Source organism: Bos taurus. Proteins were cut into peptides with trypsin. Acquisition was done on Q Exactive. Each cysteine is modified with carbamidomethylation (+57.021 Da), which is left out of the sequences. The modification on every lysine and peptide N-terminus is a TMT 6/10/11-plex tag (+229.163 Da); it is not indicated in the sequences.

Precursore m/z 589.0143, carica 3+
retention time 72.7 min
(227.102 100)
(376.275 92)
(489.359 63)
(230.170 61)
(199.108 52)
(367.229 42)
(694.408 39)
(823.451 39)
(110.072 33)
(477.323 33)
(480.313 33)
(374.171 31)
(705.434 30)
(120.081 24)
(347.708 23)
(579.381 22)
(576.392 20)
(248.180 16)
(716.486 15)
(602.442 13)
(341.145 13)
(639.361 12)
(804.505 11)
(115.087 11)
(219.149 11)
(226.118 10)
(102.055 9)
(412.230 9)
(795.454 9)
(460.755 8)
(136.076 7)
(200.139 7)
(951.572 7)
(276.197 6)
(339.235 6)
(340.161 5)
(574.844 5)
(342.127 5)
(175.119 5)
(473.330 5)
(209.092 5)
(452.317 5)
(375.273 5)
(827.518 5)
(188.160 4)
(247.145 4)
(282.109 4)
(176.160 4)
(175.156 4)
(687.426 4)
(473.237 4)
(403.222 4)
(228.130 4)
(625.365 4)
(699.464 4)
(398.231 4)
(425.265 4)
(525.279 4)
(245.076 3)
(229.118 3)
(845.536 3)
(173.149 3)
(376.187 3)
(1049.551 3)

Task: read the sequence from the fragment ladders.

The precursor, m/z 589.0143 with charge state 3+, has neutral mass 1764.021 Da.

y-ion ladder, read starting at the C-terminus, from H2O plus a proton (19.018):
y1 376.275: +357.257 = K(+229.16)
y2 489.359: +113.084 = L/I
y3 602.442: +113.083 = L/I
y4 716.486: +114.044 = N
y5 845.536: +129.050 = possibly E
MH+ exceeds the last y ion by 919.49, corresponding to unidentified residues

Stepping through the b ions from the N-terminus, beginning from a proton (1.007):
b1 367.229: +366.222 = H with the terminal +229.16
b2 480.313: +113.084 = L/I
b3 579.381: +99.068 = V
b4 694.408: +115.027 = D
b5 823.451: +129.043 = E
b7 1049.551: +226.100 = possibly E + P

Across the two ladders, b 823.451 to the complement of y 845.536: 97.05 = P

Combined: HLVDEP[gap 129.050]NLLK. These steps give only the mass of each gap. L = Leu or Ile.

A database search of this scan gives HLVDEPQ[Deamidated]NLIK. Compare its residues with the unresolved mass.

Q[Deamidated] weighs 129.043, for the gap of 129.050.
The peptide's calculated mass is 1764.019 Da.

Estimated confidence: 98%
Assignments:
- Imm-E, 102.055
- Imm-H, 110.072
- int EP-CO, 199.108
- int EP-H2O, 209.092
- int EP, 227.102
- whole tag, 230.170
- int DE, 245.076
- a1, 339.235
- int PQ[Deamidated]N, 341.145
- int DEP, 342.127
- b4 2+, 347.708
- b1, 367.229
- y1, 376.275
- b5-H2O 2+, 403.222
- b5 2+, 412.230
- a2, 452.317
- b6 2+, 460.755
- b2, 480.313
- y2, 489.359
- b7 2+, 525.279
- b3, 579.381
- y3, 602.442
- b4, 694.408
- y4-NH3, 699.464
- y4, 716.486
- a5, 795.454
- b5, 823.451
- y5, 845.536
- b7, 1049.551